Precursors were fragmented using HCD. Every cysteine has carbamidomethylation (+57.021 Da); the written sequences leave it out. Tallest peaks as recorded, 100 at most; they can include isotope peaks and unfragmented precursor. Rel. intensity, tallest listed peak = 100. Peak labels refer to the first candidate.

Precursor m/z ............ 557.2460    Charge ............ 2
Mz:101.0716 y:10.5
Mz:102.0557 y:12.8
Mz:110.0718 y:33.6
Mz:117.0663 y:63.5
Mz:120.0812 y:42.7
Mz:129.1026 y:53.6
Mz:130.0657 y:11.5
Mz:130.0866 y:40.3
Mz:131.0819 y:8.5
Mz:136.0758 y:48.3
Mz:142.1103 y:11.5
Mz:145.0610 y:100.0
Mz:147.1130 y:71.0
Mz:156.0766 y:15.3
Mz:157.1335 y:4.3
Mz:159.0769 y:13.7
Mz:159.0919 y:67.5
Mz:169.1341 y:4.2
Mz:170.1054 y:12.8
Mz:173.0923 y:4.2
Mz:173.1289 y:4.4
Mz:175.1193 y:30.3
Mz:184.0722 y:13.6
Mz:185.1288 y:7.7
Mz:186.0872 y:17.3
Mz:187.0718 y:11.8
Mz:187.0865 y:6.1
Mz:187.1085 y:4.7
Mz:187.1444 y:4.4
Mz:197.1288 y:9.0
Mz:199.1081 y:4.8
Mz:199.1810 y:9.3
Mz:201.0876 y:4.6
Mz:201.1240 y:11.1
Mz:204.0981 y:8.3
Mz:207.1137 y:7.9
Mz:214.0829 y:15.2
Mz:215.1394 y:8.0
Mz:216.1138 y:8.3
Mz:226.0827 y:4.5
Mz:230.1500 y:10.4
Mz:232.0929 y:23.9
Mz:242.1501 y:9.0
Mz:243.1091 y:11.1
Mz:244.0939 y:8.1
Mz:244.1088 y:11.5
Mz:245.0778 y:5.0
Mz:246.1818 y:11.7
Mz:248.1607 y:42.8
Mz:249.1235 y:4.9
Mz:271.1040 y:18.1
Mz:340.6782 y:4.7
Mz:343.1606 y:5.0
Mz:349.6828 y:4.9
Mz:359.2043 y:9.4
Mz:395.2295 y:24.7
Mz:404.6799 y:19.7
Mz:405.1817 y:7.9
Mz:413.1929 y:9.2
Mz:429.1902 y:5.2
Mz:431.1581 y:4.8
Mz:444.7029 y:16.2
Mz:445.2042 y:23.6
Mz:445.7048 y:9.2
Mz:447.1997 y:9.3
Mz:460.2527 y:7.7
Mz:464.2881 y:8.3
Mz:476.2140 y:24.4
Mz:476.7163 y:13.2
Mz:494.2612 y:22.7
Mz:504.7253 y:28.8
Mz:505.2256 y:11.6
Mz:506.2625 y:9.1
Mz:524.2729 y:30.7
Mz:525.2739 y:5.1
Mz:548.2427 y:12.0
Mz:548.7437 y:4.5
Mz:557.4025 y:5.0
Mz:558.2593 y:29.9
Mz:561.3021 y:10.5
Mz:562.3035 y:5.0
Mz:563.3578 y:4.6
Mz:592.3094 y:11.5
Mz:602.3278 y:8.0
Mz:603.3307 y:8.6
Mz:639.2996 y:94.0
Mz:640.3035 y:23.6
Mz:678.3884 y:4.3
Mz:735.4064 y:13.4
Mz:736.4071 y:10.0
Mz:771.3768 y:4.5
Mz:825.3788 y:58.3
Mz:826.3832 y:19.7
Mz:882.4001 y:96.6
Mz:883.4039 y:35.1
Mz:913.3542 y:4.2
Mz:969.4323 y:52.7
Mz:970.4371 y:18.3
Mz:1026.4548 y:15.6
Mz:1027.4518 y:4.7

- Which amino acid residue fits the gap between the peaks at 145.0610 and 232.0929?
  The spacing comes out at 87.0319. That corresponds to serine (S), residue mass 87.0320.

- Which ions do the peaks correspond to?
  147.11 y1
248.16 y2
395.23 y3
524.27 y4
639.30 y5
825.38 y6
413.19 y6++
882.40 y7
969.43 y8
1026.45 y9
145.06 b2
232.09 b3
129.10 y1-H2O
130.09 y1-NH3
230.15 y2-H2O
506.26 y4-H2O
404.68 y6-NH3++
476.21 y8-H2O++
504.73 y9-H2O++
214.08 b3-H2O
271.10 b4-H2O
117.07 a2
204.10 a3
548.24 parent-H2O++
216.11 GW-CO internal
244.11 GW internal
245.08 DE internal
249.12 FT internal
431.16 WDE internal
102.06 E immonium
120.08 F immonium
159.09 W immonium
405.18 y6-NH3++ 13C
476.72 y8-H2O++ 13C
505.23 y9-H2O++ 13C
525.27 y4 13C
548.74 parent-H2O++ 13C
640.30 y5 13C
826.38 y6 13C
883.40 y7 13C
970.44 y8 13C
1027.45 y9 13C

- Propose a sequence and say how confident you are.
  SGSGWDEFTK
P(correct): 0.99